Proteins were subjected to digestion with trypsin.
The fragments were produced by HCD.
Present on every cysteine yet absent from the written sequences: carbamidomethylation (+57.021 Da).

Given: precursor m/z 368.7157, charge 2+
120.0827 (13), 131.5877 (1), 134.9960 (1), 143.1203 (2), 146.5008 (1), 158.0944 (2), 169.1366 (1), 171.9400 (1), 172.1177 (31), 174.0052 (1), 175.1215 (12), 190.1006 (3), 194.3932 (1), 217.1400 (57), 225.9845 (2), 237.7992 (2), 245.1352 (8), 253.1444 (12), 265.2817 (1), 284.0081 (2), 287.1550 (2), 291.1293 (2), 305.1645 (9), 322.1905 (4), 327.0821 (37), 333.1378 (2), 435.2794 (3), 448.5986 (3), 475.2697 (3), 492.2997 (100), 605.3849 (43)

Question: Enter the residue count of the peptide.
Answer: Number of residues: 6.

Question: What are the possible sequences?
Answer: MLGLFR
Confidence: high, 99%

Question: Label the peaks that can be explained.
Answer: 120.0827 = immonium F, 158.0944 = y1-NH3, 175.1215 = y1, 217.1400 = a2, 245.1352 = b2, 305.1645 = y2-NH3, 322.1905 = y2, 435.2794 = y3, 475.2697 = y4-NH3, 492.2997 = y4, 605.3849 = y5

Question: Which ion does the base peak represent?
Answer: Identity of m/z 492.2997: y4 - the last 4 residues (GLFR), charge 1+.

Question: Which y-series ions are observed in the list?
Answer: y1, y2, y3, y4 and y5.

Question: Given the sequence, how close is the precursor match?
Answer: The calculated m/z is 368.7124, so the error is +9.1 ppm.